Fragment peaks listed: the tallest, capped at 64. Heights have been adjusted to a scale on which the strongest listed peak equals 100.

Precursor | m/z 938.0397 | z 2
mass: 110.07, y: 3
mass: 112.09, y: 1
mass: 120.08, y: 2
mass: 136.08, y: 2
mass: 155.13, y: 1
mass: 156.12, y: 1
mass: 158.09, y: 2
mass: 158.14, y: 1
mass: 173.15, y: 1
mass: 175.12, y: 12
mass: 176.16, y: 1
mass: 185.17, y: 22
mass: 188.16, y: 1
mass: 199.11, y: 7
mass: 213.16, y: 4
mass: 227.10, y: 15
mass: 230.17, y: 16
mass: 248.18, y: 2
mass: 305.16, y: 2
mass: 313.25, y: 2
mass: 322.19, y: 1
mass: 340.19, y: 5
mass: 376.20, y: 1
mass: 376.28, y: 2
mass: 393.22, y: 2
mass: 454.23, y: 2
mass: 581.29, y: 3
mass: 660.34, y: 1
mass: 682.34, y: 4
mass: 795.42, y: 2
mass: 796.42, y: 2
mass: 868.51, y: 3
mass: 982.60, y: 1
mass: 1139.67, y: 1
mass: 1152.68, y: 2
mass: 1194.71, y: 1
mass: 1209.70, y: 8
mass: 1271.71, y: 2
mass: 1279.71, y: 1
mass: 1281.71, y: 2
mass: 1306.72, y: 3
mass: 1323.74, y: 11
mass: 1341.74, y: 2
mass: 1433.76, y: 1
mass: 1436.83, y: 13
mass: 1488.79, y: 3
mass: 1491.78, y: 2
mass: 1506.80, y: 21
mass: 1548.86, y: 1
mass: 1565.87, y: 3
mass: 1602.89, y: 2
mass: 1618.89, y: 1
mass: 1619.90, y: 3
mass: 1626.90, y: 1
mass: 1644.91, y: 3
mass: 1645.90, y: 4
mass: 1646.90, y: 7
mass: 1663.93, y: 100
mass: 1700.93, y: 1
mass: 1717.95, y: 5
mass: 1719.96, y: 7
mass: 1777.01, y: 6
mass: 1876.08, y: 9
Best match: VIPELNGK[TMT6plex]LTGMAFR [secure, 99%]
Modifications: a TMT 6/10/11-plex tag on K8
Mass error: -0.1 ppm
Share of listed intensity explained: 39%
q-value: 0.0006
Protein match: Glyceraldehyde-3-phosphate dehydrogenase (GAPDH, P04406)
Position in protein: 220-234
Observed mass: 1874.065 Da
Order not fixed by the main ion series: V1-I2, G11-M12
Matched peaks:
m/z 112.09: immonium R-NH3
m/z 120.08: immonium F
m/z 158.09: y1-NH3
m/z 175.12: y1
m/z 185.17: a2
m/z 213.16: b2
m/z 230.17: whole tag
m/z 305.16: y2-NH3
m/z 322.19: y2
m/z 340.19: int IPE
m/z 376.20: y3-NH3
m/z 393.22: y3
m/z 454.23: int PELN
m/z 581.29: y5
m/z 682.34: y6
m/z 795.42: y7
m/z 868.51: int PELNGK[TMT6plex]
m/z 1152.68: y8
m/z 1209.70: y9
m/z 1306.72: y10-NH3
m/z 1323.74: y10
m/z 1436.83: y11
m/z 1565.87: y12
m/z 1644.91: y13-H2O
m/z 1645.90: y13-NH3
m/z 1646.90: y13-NH3 M+1

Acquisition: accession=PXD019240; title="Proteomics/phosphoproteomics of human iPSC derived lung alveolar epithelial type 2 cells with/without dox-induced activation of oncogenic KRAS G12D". The sample was taken from Homo sapiens. The sample: strain: iPSC line with NKX2-1 GFP and SFTPC tdTomato reporters; material: iPSC-derived alveolar epithelial type 2 cells; genotype: doxycycline-inducible KRAS G12D in AAVS1; extract: whole proteome; tmt mix: doxycycline vs vehicle. The protease used was trypsin. Instrument used: Q Exactive HF-X. Fragments with a clear isotope pattern were recalculated as singly charged ions.